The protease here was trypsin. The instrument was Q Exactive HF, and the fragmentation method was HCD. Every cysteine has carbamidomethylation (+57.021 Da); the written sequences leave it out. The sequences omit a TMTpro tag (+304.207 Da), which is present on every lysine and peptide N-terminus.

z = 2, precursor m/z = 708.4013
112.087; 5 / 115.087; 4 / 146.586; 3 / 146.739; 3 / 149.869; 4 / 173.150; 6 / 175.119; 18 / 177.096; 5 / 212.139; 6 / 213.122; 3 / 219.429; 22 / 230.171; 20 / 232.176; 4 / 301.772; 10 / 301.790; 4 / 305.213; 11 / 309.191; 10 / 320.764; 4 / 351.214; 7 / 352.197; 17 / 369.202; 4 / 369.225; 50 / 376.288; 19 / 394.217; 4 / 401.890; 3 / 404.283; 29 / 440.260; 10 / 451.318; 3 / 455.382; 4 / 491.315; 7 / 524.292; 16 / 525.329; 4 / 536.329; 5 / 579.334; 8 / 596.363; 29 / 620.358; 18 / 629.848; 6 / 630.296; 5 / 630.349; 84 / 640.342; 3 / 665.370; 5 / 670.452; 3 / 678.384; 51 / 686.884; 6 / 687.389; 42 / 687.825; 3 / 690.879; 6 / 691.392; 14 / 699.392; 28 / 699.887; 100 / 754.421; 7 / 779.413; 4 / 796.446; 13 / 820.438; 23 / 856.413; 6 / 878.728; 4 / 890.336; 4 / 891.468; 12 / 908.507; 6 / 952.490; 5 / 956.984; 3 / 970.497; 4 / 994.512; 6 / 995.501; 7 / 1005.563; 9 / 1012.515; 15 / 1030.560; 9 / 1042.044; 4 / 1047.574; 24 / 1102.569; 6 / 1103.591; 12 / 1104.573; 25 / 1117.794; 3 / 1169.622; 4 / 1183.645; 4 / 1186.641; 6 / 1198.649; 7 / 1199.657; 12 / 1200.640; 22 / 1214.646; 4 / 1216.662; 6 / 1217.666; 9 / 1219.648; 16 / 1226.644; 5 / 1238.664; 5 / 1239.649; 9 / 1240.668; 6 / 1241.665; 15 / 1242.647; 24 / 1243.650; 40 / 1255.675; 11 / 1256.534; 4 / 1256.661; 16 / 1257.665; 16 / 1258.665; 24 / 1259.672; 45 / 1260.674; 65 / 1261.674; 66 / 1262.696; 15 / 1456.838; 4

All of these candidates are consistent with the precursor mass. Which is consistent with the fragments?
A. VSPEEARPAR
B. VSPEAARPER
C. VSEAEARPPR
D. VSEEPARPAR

VSEAEARPPR, option C.

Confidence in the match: confident, 99%
Ion assignments:
112.09	Imm-R-NH3
175.12	y1
305.21	cleaved tag
351.21	y3-H2O
352.20	y3-NH3
369.23	y3
376.29	a1
404.28	b1
491.32	b2
524.29	b7 2+
525.33	y4
579.33	y5-NH3
596.36	y5
620.36	b3
691.39	b4
699.39	precursor-H2O 2+
699.89	precursor-NH3 2+
779.41	y7-NH3
796.45	y7
820.44	b5
891.47	b6
994.51	y9-H2O
1012.52	y9
1047.57	b7